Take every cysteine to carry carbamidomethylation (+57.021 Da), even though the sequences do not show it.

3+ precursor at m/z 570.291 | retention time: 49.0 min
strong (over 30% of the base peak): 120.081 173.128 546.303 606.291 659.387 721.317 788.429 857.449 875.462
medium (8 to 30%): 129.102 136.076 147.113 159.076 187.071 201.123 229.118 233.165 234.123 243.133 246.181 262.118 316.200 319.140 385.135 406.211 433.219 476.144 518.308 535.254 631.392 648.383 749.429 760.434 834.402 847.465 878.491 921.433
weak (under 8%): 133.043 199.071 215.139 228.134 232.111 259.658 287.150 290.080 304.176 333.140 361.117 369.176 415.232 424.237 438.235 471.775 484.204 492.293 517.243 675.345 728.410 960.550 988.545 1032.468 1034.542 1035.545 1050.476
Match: FRELLESLDAECVK
Assignment confidence: confident, 99%
PTMs: only the fixed ones; Matched intensity: 78%; Cleavages seen: 12 of 13; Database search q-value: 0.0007; Measured neutral mass: 1707.851 Da; Residues whose order the peaks leave open: F1-R2
Matched peaks:
721.317,y6
788.429,b6
659.387,b5
606.291,y5
120.081,Imm-F
875.462,b7
546.303,b4
857.449,b7-H2O
173.128,internal SL-CO
535.254,y4
406.211,y3
129.102,y1-H2O
201.123,internal SL
921.433,y8
147.113,y1
631.392,a5
433.219,b3
246.181,y2
834.402,y7
760.434,a6
518.308,a4
159.076,internal DA-CO
847.465,a7
243.133,internal EL
476.144,internal DAEC
229.118,internal LD
187.071,internal DA
361.117,internal AEC
215.139,internal EL-CO
517.243,y4-H2O
287.150,b2-NH3
133.043,Imm-C(cam)
290.080,internal EC
304.176,b2
960.550,a8
988.545,b8
438.235,b7^2+
1050.476,y9
1032.468,y9-H2O

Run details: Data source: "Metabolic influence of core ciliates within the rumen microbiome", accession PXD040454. Sample origin: Capra hircus. Rumen fluid bead-beaten in SDS/DTT lysis buffer, short SDS-PAGE clean-up, in-gel trypsin digestion, C18 ZipTip; nano-LC-MS/MS on Q Exactive HF, label-free quantification (FragPipe/MSFragger, IonQuant). Conditions of this sample: material: rumen fluid. Proteolysis: trypsin. Spectrometer: Q Exactive HF.